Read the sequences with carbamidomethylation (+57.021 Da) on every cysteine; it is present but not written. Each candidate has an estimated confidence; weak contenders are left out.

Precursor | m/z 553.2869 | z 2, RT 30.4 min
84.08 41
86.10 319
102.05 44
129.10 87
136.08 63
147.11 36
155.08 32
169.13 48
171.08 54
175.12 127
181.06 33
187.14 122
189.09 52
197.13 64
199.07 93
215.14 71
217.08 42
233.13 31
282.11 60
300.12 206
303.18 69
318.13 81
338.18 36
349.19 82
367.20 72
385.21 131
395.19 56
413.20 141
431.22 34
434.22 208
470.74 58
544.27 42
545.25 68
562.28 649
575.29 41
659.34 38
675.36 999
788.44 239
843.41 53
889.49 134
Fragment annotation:
| m/z | ion |
|---|---|
| 175.12 | y1 |
| 303.18 | y2 |
| 434.22 | y3 |
| 562.28 | y4 |
| 675.36 | y5 |
| 338.18 | y5^2 |
| 788.44 | y6 |
| 889.49 | y7 |
| 217.08 | b2 |
| 318.13 | b3 |
| 431.22 | b4 |
| 544.27 | y4-H2O |
| 545.25 | y4-NH3 |
| 199.07 | b2-H2O |
| 300.12 | b3-H2O |
| 413.20 | b4-H2O |
| 102.05 | a1 |
| 189.09 | a2 |
| 187.14 | internal TI-CO |
| 197.13 | internal TI-H2O |
| 215.14 | internal TI |
| 86.10 | imm(L/I) |
Sequence: ESTIIQMQR [0.99]
Formula: C45H80N14O16S | Backbone bonds with an ion: 7 of 8 | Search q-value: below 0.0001 | Precursor neutral mass: 1104.559 Da | Order not shown by the fragments: E1-S2

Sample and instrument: The biological source of the sample is Prevotella intermedia ATCC 25611 = DSM 20706. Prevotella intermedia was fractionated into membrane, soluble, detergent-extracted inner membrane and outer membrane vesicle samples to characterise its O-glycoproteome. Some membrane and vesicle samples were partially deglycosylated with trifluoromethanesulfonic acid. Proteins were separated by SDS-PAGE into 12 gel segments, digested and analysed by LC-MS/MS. Conditions of this sample: strain: ATCC 25611. Proteins were subjected to digestion with trypsin. Instrument: Orbitrap Fusion Lumos.